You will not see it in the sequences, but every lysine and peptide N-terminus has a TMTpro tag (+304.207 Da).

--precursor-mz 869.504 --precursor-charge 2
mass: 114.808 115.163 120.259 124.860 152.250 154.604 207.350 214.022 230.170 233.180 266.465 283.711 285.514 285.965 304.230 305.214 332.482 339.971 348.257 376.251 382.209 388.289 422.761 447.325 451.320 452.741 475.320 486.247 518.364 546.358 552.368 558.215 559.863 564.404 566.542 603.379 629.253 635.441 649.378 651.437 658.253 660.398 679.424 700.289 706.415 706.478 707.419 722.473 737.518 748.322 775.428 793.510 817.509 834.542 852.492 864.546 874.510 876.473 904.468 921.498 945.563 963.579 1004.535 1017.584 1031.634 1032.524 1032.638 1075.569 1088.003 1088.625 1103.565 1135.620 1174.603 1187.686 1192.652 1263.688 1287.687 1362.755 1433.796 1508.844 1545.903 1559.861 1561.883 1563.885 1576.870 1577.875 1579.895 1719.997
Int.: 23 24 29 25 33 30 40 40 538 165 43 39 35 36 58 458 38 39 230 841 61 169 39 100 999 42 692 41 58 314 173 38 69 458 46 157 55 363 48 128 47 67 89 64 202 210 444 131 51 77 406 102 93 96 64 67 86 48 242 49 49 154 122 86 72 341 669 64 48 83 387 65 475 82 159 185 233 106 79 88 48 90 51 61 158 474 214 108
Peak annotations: 451.320 y1 +K, 564.404 y2 +I, 635.441 y3 +A, 706.478 y4 +A, 834.542 y5 +Q, 963.579 y6 +E, 1135.620 y8 +GD, 1192.652 y9 +G, 1263.688 y10 +A, 1362.755 y11 +V, 376.251 b1 +A, 475.320 b2 +V, 546.358 b3 +A, 603.379 b4 +G, 660.398 b5 +G, 775.428 b6 +D, 904.468 b7 +E, 1032.524 b8 +Q, 1103.565 b9 +A, 1174.603 b10 +A, 1287.687 b11 +I, 817.509 y5-NH3, 945.563 y6-H2O, 348.257 a1, 447.325 a2, 518.364 a3, 876.473 a7, 1004.535 a8, 1075.569 a9, 305.214 whole tag
Top candidate: AVAGGDEQAAIK
Reliability: firm
Chemical formula: C63[13C]14H130N16[15N]4O24
Theoretical neutral mass: 1736.9918 Da
Intensity explained: 58%
Precursor neutral mass: 1736.993 Da

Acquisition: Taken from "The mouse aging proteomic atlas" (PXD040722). The biological material was derived from Mus musculus. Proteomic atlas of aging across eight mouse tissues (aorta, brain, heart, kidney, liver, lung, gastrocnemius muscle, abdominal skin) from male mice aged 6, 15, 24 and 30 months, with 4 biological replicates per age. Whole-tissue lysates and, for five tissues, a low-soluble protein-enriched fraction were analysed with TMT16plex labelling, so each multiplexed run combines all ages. Sample details: strain: C57BL/6J; genotype: wild type; mixed in run: ages 6, 15, 24 and 30 months. Peptides were generated by digestion with trypsin. Instrument used: Orbitrap Fusion Lumos.